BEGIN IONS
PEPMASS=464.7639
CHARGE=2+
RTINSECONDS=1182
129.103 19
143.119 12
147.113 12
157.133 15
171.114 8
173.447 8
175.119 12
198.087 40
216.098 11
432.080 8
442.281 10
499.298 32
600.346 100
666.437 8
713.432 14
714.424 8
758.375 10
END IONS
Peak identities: 175.119 [y1] | 442.281 [y4] | 499.298 [y5] | 600.346 [y6] | 713.432 [y7] | 216.098 [b3] | 198.087 [b3-H2O] | 143.119 [VA-CO internal] | 171.114 [VA internal]
Putative IDs:
#1 GSAITGPVAR	0.99
Chemical formula: C39H69N13O13; Calculated monoisotopic mass: 927.5138 Da; Share of listed intensity explained: 73%; Neutral mass: 927.513 Da

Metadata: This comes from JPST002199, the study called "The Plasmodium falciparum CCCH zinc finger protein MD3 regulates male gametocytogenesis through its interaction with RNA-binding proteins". Recorded for this sample: organism: Plasmodium falciparum. The protein sample was treated with trypsin for digestion. The fragmentation method was HCD.